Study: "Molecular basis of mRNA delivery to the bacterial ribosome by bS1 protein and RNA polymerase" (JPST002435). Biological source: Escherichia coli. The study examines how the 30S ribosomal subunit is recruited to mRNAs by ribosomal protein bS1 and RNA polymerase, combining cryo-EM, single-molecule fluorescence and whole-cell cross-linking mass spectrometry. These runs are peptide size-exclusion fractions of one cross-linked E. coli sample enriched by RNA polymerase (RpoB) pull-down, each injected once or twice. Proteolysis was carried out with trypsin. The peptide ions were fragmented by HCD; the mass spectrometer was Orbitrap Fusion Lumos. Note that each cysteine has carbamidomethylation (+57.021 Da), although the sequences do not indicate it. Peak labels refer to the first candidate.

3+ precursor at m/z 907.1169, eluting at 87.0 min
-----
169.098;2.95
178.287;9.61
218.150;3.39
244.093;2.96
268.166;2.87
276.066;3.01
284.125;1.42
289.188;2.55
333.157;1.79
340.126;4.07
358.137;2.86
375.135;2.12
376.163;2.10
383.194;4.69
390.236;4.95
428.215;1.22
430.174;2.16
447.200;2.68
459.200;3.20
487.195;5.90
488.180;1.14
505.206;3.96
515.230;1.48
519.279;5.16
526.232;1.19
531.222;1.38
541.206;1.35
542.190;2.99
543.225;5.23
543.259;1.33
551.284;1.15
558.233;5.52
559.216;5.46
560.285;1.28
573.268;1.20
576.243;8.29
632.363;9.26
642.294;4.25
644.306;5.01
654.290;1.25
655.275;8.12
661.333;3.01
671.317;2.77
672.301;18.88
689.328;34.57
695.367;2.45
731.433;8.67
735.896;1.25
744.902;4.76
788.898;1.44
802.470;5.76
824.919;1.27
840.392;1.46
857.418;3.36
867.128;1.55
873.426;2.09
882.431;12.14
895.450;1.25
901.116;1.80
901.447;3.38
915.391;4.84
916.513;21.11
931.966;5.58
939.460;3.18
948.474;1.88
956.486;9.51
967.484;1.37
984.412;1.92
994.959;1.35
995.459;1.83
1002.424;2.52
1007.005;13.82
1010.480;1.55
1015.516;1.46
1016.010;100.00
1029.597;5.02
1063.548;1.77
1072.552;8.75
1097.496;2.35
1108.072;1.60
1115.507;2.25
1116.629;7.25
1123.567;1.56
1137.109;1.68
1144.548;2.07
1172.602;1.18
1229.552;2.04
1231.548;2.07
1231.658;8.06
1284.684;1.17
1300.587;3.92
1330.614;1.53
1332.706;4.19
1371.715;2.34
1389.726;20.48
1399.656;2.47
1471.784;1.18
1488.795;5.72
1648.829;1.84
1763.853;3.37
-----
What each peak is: 169.098 internal-PA; 218.150 y2+; 244.093 b2+; 268.166 internal-PAV; 276.066 internal-N[Deamidated]C; 289.188 y3+; 333.157 internal-NFA; 340.126 b3-H2O+; 358.137 b3+; 375.135 internal-VN[Deamidated]C; 376.163 internal-NNF; 383.194 internal-PAVN[Deamidated]; 390.236 y4+; 447.200 internal-NNFA; 487.195 b4-H2O+; 488.180 b4-NH3+; 505.206 b4+; 519.279 y5+; 543.225 internal-PAVN[Deamidated]C; 558.233 b5-H2O+; 559.216 b5-NH3+; 576.243 b5+; 632.363 y6+; 642.294 internal-PAVN[Deamidated]CV; 661.333 a6+; 671.317 b6-H2O+; 672.301 b6-NH3+; 689.328 b6+; 695.367 y14++; 731.433 y7+; 735.896 y15-H2O++; 744.902 y15++; 802.470 y8+; 824.919 y16++; 840.392 b8-NH3+; 857.418 b8+; 873.426 y17-H2O++; 882.431 y17++; 901.116 prec-H2O+++; 901.447 prec-NH3+++; 916.513 y9+; 931.966 y18++; 939.460 b9-NH3+; 956.486 b9+; 967.484 y19++; 1007.005 y20-H2O++; 1016.010 y20++; 1029.597 y10+; 1063.548 y21-H2O++; 1072.552 y21++; 1108.072 y22++; 1116.629 y11+; 1172.602 y23-H2O++; 1231.548 b11+; 1231.658 y12+; 1330.614 b12+; 1332.706 y13+; 1371.715 y14-H2O+; 1389.726 y14+; 1488.795 y15+; 1648.829 y16+; 1763.853 y17+
Matches:
  ENNFALPAVN[Deamidated]CVGTDSINAVLETAAK (prob. 0.99)
Monoisotopic mass: 2718.3171 Da | Matched intensity: 83% | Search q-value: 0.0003 | Protein match: Fructose-bisphosphate aldolase class 2 (fbaA, P0AB72) | Species: Escherichia coli | Observed mass: 2718.329 Da